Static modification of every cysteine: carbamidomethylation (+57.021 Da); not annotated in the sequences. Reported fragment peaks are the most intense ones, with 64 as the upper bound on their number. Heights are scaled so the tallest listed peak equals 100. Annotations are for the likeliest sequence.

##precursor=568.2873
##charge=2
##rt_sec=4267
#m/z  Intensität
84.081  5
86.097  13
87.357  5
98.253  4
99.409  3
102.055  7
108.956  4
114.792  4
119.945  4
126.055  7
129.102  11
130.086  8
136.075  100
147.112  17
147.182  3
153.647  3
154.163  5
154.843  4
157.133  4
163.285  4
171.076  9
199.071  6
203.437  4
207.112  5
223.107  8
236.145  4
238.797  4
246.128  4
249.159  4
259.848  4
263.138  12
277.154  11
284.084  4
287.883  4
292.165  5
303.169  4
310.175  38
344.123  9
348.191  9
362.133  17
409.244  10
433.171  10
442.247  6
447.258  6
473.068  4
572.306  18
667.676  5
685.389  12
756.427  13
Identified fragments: 84.081 (Imm-K-NH3) | 86.097 (Imm-L/I) | 102.055 (a1) | 129.102 (y1-H2O) | 130.086 (y1-NH3) | 136.075 (Imm-Y) | 147.112 (y1) | 199.071 (b2-H2O) | 249.159 (internal IY-CO) | 263.138 (internal YV) | 277.154 (internal IY) | 292.165 (y2-H2O) | 310.175 (y2) | 348.191 (internal YAI) | 362.133 (b3-H2O) | 409.244 (y3) | 433.171 (b4-H2O) | 447.258 (internal AIYV) | 572.306 (y4) | 685.389 (y5) | 756.427 (y6)
Ranked matches:
- ESYAIYVYK (99%)
Formula: C55H78N10O16
Theoretical neutral mass: 1134.5597 Da
Mass error: +0.3 ppm
Share of listed intensity explained: 72%
Cleavages seen: 6 of 8
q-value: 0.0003
Residues whose order the peaks leave open: E1-Y3

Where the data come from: The biological source of the sample is Sparus aurata. The digestion used trypsin. The spectra were recorded on Q Exactive.